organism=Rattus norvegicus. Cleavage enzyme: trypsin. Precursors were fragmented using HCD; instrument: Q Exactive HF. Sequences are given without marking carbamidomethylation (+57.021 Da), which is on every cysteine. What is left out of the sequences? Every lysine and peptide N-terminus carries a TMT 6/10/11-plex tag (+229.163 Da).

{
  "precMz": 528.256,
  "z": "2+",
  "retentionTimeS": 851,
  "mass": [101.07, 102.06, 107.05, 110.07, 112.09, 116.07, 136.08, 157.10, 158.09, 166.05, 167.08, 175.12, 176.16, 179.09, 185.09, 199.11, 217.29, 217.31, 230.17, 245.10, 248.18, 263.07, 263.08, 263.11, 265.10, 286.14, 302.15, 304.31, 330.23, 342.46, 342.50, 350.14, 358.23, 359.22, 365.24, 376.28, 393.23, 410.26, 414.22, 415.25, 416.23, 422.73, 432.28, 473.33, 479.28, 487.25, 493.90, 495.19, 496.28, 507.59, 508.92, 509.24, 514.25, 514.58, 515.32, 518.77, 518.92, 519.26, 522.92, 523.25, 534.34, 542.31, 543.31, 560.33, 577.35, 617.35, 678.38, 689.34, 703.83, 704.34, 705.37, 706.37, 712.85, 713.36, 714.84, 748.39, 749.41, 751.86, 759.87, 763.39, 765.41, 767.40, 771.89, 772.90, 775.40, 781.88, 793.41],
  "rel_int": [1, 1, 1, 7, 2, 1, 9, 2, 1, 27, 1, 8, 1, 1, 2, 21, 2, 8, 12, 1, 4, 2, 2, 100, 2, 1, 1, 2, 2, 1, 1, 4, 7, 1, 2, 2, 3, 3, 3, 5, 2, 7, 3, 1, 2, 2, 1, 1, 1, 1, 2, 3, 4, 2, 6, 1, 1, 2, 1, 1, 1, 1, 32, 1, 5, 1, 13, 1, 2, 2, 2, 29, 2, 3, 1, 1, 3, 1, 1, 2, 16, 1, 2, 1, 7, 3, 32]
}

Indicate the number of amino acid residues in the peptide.
7 residues.

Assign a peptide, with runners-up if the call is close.
QGQYSPM(ox)
Reliability: 0.98

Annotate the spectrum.
| m/z | ion |
|---|---|
| 101.07 | Q immonium |
| 102.06 | y1-CH4SO |
| 136.08 | Y immonium |
| 157.10 | internal SP-CO |
| 166.05 | y1 |
| 167.08 | internal SP-H2O |
| 185.09 | internal SP |
| 199.11 | y2-CH4SO |
| 230.17 | whole tag |
| 245.10 | y2-H2O |
| 263.11 | y2 |
| 286.14 | y3-CH4SO |
| 330.23 | a1 |
| 350.14 | y3 |
| 358.23 | b1 |
| 415.25 | b2 |
| 495.19 | y4-H2O |
| 515.32 | a3 |
| 543.31 | b3 |
| 678.38 | a4 |
| 706.37 | b4 |
| 765.41 | a5 |
| 775.40 | b5-H2O |
| 793.41 | b5 |

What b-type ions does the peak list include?
b1, b2, b3, b4 and b5.

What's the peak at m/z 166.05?
m/z 166.05 = y1; the last residue (M), charge 1+.

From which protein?
ATP synthase F(1) complex subunit alpha, mitochondrial (Atp5f1a, P15999), residues 473 to 479; number of other genes with the same peptide: 1.

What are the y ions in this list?
y1, y2 and y3.